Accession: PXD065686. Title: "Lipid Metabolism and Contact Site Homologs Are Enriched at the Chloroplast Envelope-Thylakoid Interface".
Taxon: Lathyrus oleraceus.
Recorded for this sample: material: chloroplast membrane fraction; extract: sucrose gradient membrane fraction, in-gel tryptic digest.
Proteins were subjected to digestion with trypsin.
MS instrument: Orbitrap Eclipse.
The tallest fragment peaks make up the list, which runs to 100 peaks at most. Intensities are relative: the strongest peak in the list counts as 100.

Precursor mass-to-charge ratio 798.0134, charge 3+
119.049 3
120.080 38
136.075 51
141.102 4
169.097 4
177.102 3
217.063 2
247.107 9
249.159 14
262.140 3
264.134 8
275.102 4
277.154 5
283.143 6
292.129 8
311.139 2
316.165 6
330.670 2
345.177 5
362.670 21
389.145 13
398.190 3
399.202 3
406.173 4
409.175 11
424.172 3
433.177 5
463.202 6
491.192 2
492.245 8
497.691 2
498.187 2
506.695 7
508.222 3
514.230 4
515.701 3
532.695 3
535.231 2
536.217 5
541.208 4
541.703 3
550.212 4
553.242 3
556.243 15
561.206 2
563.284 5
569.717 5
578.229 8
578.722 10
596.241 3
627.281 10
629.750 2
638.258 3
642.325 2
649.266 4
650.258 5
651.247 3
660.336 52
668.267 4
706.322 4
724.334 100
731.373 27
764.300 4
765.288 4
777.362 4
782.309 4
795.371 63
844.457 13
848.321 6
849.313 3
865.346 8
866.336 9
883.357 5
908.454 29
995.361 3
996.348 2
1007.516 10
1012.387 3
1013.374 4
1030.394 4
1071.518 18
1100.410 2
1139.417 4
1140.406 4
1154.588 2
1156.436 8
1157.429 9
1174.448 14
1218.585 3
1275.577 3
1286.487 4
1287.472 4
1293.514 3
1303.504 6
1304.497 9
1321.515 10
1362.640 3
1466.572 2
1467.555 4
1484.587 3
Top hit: QYNFDNTM(ox)SGFYIAPAFM(ox)DK (firm, 99%)
Modified residues: oxidation on M8 and oxidation on M18
Intensity explained: 85%
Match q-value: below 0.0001
Order taken from the database: Q1-Y2, S9-G10, D19-K20
Matched peaks: 724.334 (y6); 795.371 (y7); 660.336 (y6-64); 136.075 (immonium Y); 120.080 (immonium F); 908.454 (y8); 731.373 (y7-64); 362.670 (y6(2+)); 1071.518 (y9); 556.243 (y4); 1174.448 (b10); 249.159 (internal-YI-28); 844.457 (y8-64); 389.145 (b3-17); 409.175 (y3); 1321.515 (b11); 627.281 (y5); 1007.516 (y9-64); 866.336 (b7-17); 1304.497 (b11-17); 1157.429 (b10-17); 578.229 (internal-PAFM(ox)D); 492.245 (y4-64); 264.134 (a2); 865.346 (b7-18); 1156.436 (b10-18); 292.129 (b2); 1303.504 (b11-18); 463.202 (internal-PAFM(ox)); 316.165 (internal-PAF); 283.143 (internal-FY-28); 345.177 (y3-64); 536.217 (b4-17); 650.258 (b5-18); 277.154 (internal-YI); 883.357 (b7); 563.284 (y5-64); 1467.555 (b12-17); 169.097 (internal-AP); 141.102 (internal-AP-28); 706.322 (y6-18); 764.300 (b6-18); 1013.374 (b8-17); 1030.394 (b8); 765.288 (b6-17); 275.102 (b2-17); 777.362 (y7-18); 668.267 (b5); 782.309 (b6); 406.173 (b3); 1362.640 (y12); 262.140 (y2); 1484.587 (b12); 1218.585 (y10); 553.242 (b4); 398.190 (y7(2+)); 1293.514 (a11); 651.247 (b5-17); 1012.387 (b8-18); 311.139 (internal-FY); 1154.588 (y10-64); 1466.572 (b12-18); 535.231 (b4-18); 330.670 (y6-64(2+)); 491.192 (internal-NFDN)